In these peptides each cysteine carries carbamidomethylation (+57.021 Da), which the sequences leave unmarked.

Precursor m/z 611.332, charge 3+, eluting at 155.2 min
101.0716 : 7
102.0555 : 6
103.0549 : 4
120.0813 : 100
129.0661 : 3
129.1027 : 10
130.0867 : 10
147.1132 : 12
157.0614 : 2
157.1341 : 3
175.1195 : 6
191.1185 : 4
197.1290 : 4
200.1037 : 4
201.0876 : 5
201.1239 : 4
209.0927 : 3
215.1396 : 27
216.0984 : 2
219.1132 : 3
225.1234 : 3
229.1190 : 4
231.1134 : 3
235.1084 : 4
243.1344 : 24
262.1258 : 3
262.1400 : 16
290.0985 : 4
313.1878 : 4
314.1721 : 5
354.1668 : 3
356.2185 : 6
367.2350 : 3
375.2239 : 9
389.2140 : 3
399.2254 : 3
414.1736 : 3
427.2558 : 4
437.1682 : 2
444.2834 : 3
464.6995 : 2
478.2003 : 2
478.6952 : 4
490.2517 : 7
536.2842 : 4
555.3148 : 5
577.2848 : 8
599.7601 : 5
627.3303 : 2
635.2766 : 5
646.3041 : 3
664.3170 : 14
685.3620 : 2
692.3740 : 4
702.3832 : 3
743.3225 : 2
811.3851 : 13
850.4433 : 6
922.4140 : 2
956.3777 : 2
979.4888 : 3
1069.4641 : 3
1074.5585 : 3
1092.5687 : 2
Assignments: y1 +R at 175.1195; y3 +VD at 389.2140; y4 +F at 536.2842; y6 +GV at 692.3740; y8 +GT at 850.4433; y9 +E at 979.4888; y9++ at 490.2517; y10 +I at 1092.5687; b2 +EL at 243.1344; y10-H2O at 1074.5585; b2-H2O at 225.1234; a1 at 102.0555; a2 at 215.1396; int ID-CO at 201.1239; int GTG at 216.0984; int ID at 229.1190; int LGID at 399.2254; imm(F) at 120.0813
Potential peptides:
* ELGIDIVIEGTGVFVDR, about even, 50%
* ELGIDLVIEGTGVFVDR, about even, 50%
Leucine and isoleucine cannot be told apart here.
Neutral mass: 1830.974 Da

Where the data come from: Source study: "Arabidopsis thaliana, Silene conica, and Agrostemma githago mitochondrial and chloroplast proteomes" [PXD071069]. Recorded for this sample: organism: Arabidopsis thaliana; strain: Col-0; material: purified chloroplasts from rosette leaves; time: about 9 weeks after sowing; medium: potting mix, short day (10 h light); extract: PreOmics iST lysis, S-trap tryptic digest. Protease used: trypsin. The instrument in this experiment was Q Exactive HF; ions were fragmented by HCD.